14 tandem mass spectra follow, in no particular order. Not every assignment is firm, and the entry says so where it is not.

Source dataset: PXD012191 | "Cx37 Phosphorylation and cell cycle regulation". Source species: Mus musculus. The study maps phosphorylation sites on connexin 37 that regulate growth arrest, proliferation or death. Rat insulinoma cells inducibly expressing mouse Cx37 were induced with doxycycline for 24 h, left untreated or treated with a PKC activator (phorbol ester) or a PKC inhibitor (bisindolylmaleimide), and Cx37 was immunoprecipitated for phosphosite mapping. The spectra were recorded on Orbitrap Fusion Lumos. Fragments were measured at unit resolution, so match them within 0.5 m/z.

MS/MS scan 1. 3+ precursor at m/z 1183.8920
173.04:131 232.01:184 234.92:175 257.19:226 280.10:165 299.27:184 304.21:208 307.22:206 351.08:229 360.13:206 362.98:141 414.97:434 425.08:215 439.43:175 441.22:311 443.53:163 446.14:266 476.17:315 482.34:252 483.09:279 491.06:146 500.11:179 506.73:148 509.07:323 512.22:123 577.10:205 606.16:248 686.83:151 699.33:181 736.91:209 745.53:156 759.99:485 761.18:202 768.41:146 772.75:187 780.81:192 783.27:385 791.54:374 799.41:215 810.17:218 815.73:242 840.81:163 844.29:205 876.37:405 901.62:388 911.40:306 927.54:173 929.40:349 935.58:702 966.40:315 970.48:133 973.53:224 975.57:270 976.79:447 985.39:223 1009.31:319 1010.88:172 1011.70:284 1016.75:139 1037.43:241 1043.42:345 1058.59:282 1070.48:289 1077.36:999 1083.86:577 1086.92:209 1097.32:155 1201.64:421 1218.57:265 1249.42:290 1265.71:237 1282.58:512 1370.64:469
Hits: unassigned

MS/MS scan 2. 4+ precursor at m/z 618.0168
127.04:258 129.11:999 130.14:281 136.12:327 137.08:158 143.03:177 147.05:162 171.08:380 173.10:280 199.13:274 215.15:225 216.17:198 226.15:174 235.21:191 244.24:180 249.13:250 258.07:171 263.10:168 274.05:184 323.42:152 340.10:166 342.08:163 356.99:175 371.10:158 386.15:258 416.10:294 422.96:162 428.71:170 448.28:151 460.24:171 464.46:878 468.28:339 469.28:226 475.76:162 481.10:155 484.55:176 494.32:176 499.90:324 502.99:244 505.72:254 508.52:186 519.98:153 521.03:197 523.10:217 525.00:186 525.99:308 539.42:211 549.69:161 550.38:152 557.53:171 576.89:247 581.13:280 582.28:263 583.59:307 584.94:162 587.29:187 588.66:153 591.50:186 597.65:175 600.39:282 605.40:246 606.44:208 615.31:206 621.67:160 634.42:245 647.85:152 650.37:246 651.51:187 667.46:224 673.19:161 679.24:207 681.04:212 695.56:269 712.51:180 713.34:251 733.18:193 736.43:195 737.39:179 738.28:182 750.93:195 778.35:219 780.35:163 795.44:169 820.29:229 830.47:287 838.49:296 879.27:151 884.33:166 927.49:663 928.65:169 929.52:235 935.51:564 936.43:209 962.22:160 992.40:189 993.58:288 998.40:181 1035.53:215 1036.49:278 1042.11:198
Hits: no confident match

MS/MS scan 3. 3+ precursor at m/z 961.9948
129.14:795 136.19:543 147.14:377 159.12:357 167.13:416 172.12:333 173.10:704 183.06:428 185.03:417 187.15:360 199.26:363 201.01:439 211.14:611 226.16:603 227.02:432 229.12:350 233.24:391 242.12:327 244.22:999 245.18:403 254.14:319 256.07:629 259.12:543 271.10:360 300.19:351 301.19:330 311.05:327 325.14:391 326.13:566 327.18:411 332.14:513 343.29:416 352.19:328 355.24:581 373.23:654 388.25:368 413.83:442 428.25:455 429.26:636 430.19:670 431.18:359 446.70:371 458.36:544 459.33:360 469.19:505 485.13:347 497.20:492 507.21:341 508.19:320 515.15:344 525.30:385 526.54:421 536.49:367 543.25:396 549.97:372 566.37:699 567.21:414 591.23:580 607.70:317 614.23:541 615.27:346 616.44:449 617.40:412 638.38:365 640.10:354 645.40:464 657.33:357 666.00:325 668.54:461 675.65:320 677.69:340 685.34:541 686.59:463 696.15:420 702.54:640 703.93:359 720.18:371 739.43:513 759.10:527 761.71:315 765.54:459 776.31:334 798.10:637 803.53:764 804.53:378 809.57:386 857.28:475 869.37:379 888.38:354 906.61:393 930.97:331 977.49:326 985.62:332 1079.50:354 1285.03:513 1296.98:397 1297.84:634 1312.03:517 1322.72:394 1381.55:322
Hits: no confident match

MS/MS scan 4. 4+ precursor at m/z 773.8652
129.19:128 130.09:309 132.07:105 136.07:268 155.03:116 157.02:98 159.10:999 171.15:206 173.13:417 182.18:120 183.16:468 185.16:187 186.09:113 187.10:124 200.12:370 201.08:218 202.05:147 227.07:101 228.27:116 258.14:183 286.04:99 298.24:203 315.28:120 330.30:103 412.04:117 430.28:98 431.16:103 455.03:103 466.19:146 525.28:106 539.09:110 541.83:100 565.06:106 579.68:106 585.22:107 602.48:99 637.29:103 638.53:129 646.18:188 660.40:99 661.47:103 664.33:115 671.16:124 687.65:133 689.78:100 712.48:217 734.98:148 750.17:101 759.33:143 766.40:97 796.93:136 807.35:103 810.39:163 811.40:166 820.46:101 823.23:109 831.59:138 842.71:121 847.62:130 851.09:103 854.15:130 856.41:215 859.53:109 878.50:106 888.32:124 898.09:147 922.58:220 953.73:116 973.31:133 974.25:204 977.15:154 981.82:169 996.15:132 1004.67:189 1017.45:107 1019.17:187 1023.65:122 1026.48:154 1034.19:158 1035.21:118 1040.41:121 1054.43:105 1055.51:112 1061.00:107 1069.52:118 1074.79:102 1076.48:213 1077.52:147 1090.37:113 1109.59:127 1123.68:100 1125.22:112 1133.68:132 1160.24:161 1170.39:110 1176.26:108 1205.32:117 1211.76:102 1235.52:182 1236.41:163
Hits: no reliable match

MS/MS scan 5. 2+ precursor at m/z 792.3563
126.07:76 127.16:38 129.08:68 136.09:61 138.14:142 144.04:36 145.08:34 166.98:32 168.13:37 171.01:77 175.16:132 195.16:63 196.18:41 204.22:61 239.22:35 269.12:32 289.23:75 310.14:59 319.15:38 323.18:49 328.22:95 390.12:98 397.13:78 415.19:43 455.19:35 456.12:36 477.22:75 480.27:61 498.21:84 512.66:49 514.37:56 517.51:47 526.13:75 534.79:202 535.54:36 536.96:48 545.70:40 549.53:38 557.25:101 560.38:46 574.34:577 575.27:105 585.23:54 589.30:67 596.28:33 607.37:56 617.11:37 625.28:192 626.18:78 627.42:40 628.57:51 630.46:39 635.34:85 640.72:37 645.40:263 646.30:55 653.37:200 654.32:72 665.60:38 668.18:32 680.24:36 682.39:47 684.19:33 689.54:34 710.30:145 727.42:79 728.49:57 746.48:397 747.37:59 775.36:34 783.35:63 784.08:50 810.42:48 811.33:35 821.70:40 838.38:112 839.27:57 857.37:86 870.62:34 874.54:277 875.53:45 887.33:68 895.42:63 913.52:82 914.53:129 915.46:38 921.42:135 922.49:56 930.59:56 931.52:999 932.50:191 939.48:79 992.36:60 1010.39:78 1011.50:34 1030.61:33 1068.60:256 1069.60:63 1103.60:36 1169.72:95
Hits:
1. VM(ox)AQGS(ph)IGVAPGMNR, probability 0.98
Modifications: oxidation on M2 and phosphorylation on S6
Bond coverage: 6 of 14
Taxon: Mus musculus
Annotated peaks: y1 175.16, y2 289.23, y4 477.22, y5 574.34, y6 645.40, y9 914.53, b9 939.48, b10 1010.39, y5-NH3 557.25, y7-NH3 727.42, b6-NH3 653.37, b9-H2O 921.42, y5 iso1 575.27, y6 iso1 646.30, b6-NH3 iso1 654.32, y9 iso1 915.46, b10 iso1 1011.50

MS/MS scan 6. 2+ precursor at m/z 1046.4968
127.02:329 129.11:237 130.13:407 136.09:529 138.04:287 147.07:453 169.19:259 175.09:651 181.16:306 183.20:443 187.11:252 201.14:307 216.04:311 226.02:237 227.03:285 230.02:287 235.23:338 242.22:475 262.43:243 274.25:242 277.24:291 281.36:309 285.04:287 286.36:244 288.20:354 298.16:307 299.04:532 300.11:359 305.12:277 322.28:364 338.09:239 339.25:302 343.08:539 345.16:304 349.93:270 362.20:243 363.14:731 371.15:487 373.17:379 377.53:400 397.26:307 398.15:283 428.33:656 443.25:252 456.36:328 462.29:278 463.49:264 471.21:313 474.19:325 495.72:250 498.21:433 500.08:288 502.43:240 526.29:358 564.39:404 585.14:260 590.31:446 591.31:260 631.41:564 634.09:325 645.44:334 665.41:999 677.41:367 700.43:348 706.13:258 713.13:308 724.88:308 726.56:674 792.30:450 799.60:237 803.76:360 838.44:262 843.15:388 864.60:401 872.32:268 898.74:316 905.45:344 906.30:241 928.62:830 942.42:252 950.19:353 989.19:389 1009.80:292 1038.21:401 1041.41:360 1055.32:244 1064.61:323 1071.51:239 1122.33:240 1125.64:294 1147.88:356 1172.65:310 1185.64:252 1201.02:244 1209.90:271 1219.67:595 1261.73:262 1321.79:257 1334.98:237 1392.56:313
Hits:
1. M(ox)SQYLENMKIGDTIEFR picked at isotope +1, probability 0.98
Modifications: oxidation on M1
Bond coverage: 8 of 16
Taxon: Mus musculus
Annotated peaks: y1 175.09, y2 322.28, y4 564.39, y5 665.41, y10 1209.90, b2 235.23, b3 363.14, b4 526.29, y2-NH3 305.12, b3-H2O 345.16, immonium Y 136.09

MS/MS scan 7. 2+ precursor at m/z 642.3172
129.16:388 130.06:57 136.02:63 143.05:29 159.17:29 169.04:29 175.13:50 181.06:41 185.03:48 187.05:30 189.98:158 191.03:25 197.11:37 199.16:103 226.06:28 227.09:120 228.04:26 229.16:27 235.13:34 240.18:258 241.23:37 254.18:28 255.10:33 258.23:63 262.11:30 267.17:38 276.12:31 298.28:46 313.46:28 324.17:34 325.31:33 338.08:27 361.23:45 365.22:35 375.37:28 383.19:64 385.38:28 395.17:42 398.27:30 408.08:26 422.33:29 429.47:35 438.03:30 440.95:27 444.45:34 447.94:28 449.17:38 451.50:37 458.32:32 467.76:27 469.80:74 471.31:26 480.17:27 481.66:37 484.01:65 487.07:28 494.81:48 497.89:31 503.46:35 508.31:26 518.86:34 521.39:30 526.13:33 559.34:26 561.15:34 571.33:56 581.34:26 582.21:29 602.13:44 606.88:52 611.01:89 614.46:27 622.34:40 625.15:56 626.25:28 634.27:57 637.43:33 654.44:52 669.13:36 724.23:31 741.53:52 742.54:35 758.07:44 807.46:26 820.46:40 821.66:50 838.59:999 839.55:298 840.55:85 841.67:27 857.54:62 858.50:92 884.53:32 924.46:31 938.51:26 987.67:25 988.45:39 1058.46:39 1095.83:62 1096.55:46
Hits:
1. KS(ph)SSK(ac)TPAVSK(ac), probability 0.30
2. KSS(ph)SK(ac)TPAVSK(ac), probability 0.25
3. K(ac)S(ph)SSKTPAVSK(ac), probability 0.20
4. KSSSK(ac)T(ph)PAVSK(ac), probability 0.15
The fragments leave the site open.
Taxon: Mus musculus
Annotated peaks under the best match: y3 375.37, b6 741.53, b7 838.59, b10 1095.83, b3-H2O 365.22, b5-H2O 622.34, b7-H2O 820.46, b7 iso1 839.55

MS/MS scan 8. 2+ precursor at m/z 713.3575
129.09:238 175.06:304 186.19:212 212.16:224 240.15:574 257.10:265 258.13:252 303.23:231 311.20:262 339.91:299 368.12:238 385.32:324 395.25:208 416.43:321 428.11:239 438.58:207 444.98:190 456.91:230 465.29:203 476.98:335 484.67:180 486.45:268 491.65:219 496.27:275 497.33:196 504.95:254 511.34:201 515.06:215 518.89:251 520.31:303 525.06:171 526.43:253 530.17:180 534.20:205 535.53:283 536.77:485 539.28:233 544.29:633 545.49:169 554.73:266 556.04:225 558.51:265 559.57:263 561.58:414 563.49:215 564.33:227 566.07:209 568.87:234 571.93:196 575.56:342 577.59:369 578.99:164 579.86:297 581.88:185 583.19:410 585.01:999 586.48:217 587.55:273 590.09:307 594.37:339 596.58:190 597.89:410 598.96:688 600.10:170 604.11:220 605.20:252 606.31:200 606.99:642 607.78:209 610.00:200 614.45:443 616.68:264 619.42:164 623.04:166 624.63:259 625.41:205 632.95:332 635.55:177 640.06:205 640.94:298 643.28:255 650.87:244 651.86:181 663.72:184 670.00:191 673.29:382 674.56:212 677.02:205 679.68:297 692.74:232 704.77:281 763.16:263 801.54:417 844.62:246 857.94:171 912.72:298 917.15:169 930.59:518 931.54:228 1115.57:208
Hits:
1. (pyro)-QQAGQEQEKLQR, probability 0.99
Modifications: cyclisation to pyroglutamate on the N-terminus
Bond coverage: 10 of 11
Taxon: Mus musculus
Annotated peaks: y1 175.06, y2 303.23, y3 416.43, y4 544.29, y5 673.29, y6 801.54, y7 930.59, y9 1115.57, y9++ 558.51, b2 240.15, b3 311.20, b4 368.12, b5 496.27, y4-H2O 526.43, a2 212.16, y4 iso1 545.49, y7 iso1 931.54

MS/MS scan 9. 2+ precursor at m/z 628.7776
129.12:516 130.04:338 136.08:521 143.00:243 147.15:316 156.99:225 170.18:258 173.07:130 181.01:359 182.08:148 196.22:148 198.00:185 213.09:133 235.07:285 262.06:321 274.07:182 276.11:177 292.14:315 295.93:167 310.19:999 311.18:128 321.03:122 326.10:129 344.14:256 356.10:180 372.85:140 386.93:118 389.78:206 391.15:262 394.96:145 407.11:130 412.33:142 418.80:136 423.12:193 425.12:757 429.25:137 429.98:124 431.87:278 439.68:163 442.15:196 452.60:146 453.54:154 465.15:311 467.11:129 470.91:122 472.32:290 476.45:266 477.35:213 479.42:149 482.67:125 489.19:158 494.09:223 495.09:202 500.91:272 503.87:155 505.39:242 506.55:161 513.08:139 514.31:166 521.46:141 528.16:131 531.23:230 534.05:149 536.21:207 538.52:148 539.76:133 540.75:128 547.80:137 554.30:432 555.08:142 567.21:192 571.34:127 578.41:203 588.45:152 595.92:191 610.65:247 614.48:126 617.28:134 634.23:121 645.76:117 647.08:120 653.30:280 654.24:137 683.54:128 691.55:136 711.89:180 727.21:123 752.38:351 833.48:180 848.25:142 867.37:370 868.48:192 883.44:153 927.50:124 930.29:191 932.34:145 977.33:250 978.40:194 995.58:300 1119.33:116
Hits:
1. NM(ox)QDVVEDYK, probability 0.99
Modifications: oxidation on M2
Bond coverage: 8 of 9
Taxon: Mus musculus
Annotated peaks: y1 147.15, y2 310.19, y3 425.12, y4 554.30, y5 653.30, y6 752.38, y7 867.37, y8 995.58, b2 262.06, y1-H2O 129.12, y2-H2O 292.14, y4-H2O 536.21, immonium Y 136.08, y5 iso1 654.24, y7 iso1 868.48

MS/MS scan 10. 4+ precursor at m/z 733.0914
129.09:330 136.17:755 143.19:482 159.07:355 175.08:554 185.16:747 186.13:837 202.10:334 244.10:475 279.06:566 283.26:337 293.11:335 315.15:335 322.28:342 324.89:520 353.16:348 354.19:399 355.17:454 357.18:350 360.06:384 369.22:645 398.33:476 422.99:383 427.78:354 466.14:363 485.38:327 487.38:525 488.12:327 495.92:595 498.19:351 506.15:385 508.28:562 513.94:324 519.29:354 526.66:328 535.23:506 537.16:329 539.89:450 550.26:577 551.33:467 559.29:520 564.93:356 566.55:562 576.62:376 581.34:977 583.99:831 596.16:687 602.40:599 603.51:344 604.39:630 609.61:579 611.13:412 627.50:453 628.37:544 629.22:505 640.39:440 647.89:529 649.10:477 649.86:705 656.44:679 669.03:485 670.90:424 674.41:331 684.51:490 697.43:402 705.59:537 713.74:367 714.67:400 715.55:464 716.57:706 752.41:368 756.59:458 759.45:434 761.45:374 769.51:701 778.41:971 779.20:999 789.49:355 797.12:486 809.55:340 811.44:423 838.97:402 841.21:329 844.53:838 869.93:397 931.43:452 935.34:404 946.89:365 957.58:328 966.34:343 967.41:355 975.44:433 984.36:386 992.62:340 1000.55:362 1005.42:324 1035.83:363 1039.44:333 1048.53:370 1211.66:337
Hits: unknown

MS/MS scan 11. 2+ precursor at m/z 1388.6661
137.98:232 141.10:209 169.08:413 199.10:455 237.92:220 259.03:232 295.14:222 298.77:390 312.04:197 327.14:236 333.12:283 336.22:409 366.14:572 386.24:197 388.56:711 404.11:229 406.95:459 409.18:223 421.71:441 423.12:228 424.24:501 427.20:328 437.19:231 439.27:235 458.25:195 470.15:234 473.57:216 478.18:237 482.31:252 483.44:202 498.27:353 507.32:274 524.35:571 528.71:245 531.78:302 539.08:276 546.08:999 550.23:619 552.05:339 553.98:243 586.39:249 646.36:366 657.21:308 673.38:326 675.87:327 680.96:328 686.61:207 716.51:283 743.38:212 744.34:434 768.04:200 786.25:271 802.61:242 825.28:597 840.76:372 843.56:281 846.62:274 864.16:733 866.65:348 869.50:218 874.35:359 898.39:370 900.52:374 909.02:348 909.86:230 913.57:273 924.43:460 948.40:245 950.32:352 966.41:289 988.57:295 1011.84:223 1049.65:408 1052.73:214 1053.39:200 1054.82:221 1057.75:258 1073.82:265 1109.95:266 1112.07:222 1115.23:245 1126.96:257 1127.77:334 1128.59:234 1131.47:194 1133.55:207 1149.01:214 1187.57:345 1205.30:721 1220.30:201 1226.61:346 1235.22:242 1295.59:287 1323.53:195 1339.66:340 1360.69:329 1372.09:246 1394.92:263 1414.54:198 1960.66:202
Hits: unknown

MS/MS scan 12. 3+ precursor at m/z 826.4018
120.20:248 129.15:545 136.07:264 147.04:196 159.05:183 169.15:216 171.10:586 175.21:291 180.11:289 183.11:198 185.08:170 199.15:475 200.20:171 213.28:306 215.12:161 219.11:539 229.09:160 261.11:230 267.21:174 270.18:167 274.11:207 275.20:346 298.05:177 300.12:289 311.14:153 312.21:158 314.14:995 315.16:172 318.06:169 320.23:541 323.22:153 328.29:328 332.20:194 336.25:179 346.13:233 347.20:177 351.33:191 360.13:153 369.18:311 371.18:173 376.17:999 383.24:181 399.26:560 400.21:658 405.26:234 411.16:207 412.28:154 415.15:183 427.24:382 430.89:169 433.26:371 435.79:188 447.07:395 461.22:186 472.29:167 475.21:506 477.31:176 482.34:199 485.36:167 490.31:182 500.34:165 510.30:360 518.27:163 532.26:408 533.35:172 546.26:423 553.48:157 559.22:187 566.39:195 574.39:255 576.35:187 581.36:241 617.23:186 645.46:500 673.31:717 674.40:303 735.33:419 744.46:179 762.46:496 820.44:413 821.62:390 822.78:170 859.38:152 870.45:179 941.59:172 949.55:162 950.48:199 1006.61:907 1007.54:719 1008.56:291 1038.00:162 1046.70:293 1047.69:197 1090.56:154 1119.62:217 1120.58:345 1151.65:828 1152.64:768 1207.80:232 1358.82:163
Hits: unknown

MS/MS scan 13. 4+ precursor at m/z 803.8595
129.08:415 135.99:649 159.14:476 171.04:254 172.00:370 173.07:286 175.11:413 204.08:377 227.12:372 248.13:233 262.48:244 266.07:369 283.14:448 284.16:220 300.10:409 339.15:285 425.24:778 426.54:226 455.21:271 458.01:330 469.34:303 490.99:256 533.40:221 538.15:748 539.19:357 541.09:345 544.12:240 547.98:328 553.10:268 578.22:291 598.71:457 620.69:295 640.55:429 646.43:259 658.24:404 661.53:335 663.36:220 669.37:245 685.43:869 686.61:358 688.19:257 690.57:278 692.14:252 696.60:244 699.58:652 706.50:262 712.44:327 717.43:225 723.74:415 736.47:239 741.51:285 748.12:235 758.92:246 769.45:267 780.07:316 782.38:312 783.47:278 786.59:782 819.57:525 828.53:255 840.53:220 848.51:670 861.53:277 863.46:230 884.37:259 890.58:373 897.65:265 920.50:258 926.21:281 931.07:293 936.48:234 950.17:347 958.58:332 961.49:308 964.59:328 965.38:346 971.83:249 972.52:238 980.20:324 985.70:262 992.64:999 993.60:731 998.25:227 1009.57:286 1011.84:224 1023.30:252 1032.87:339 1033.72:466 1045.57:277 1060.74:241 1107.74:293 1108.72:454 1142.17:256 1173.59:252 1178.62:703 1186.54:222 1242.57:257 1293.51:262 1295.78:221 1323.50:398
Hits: no peptide assigned

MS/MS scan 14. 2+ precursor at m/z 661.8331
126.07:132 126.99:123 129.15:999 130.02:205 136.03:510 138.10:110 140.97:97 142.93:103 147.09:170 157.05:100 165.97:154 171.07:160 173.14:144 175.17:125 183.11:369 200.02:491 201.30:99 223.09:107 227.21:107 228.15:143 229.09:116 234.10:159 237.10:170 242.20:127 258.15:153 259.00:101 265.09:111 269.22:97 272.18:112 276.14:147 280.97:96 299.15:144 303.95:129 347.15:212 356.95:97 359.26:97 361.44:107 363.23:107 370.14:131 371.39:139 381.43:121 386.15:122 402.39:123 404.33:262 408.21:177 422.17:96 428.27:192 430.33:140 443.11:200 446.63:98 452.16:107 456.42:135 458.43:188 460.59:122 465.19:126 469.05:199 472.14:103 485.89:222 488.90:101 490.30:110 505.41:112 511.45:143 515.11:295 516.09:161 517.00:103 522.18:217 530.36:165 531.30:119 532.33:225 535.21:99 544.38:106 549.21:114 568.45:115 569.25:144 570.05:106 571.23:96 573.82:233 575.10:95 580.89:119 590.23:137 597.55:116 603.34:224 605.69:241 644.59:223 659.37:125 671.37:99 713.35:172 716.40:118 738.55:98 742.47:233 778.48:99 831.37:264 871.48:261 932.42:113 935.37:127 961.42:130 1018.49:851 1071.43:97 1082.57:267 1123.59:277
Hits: no reliable match